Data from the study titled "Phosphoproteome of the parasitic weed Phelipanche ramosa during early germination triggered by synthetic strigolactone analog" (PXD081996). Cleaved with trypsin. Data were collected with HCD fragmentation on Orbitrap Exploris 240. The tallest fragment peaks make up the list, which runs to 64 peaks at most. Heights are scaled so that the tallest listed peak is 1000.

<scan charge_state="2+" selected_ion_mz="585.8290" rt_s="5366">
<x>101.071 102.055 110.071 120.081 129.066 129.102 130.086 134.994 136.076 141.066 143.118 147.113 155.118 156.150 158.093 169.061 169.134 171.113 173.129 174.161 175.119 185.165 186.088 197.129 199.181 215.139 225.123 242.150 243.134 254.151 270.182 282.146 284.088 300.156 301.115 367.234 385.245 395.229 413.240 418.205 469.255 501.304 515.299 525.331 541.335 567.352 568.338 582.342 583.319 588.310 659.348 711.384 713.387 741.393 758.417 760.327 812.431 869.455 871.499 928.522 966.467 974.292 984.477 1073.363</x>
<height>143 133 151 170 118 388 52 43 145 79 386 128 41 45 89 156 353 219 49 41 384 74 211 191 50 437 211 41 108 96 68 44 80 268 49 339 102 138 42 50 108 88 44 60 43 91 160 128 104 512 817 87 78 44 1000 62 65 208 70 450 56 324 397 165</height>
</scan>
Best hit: ELGIVAGLQDR
Chance of being right: 0.99
Modifications: none
Chemical formula: C50H87N15O17
Theoretical neutral mass: 1169.6404 Da
Precursor error: +2.6 ppm
Backbone bonds with an ion: 7 of 10
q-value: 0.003
Observed mass: 1169.643 Da
Peaks accounted for: 175.119: y_1 | 418.205: y_3 | 588.310: y_5 | 659.348: y_6 | 758.417: y_7 | 871.499: y_8 | 928.522: y_9 | 243.134: b_2 | 300.156: b_3 | 413.240: b_4 | 158.093: y_1-NH3 | 741.393: y_7-NH3 | 225.123: b_2-H2O | 282.146: b_3-H2O | 395.229: b_4-H2O | 102.055: a_1 | 215.139: a_2 | 385.245: a_4 | 129.066: internal AG | 143.118: internal LG-CO | 171.113: internal LG | 242.150: internal LQ | 270.182: internal GIV | 101.071: imm(Q)